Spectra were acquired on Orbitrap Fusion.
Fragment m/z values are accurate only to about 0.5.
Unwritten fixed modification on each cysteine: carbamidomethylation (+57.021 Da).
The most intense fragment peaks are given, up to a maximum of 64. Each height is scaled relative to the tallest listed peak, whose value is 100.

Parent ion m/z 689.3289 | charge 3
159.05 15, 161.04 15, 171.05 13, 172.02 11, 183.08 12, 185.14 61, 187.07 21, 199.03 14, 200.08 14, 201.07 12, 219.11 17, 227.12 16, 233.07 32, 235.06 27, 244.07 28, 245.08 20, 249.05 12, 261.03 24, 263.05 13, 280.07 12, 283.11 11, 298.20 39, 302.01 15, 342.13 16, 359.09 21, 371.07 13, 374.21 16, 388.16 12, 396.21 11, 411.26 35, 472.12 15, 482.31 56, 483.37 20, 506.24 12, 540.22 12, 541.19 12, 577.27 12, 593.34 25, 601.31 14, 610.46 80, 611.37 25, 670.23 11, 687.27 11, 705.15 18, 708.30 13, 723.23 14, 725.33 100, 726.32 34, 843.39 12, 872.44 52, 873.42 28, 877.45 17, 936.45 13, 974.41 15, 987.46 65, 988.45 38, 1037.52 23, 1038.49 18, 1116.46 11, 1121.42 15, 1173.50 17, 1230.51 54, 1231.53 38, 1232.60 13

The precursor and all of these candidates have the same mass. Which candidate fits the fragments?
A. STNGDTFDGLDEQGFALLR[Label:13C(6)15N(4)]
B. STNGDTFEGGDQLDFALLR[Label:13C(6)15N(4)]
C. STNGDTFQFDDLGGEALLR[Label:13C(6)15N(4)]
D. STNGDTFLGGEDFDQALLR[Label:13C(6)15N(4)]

Final answer: D, STNGDTFLGGEDFDQALLR[Label:13C(6)15N(4)].

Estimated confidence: very high, 99%
Fragment matches: 185.14 y1 +R[Label:13C(6)15N(4)] | 298.20 y2 +L | 411.26 y3 +L | 482.31 y4 +A | 610.46 y5 +Q | 725.33 y6 +D | 872.44 y7 +F | 987.46 y8 +D | 1116.46 y9 +E | 1173.50 y10 +G | 1230.51 y11 +G | 723.23 b7 | 540.22 b11++ | 593.34 y5-NH3 | 171.05 b2-H2O | 342.13 b4-H2O | 705.15 b7-H2O | 161.04 a2 | 483.37 y4 13C | 611.37 y5 13C | 726.32 y6 13C | 873.42 y7 13C | 988.45 y8 13C | 1231.53 y11 13C